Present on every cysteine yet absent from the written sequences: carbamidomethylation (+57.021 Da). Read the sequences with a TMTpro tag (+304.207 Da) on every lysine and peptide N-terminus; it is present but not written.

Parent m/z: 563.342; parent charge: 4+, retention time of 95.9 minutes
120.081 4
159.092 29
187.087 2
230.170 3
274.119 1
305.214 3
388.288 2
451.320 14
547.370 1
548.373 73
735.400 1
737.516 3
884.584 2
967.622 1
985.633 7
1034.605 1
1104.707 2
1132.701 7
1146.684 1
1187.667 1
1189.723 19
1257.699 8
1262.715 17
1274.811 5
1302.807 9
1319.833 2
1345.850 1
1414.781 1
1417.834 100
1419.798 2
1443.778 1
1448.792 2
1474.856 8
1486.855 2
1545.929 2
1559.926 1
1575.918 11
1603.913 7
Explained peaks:
y1 +K: 451.320
y2 +P: 548.373
b1 +K: 737.516
b2 +F: 884.584
b3 +T: 985.633
b4 +F: 1132.701
b5 +G: 1189.723
b6 +L: 1302.807
b7 +D: 1417.834
b8 +W: 1603.913
b3-H2O: 967.622
a4: 1104.707
a6: 1274.811
a8: 1575.918
Imm-F: 120.081
Imm-W: 159.092
whole tag: 305.214
Possible peptides: {"KFTFGLDWVPK": 0.99}
Modifications: only the fixed ones | Monoisotopic mass: 2249.3394 Da | Backbone bonds with an ion: 10 of 10 | Measured neutral mass: 2249.339 Da

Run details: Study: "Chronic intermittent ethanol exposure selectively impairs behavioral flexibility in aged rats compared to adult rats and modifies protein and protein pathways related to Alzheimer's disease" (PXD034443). The sample analysed here came from Rattus norvegicus. Experimental condition: material: hippocampus; time: young adult (8 weeks old at start); tmt mix: ethanol gavage and water gavage rats; fraction: 1. For digestion, trypsin was used. Which instrument? Q Exactive HF.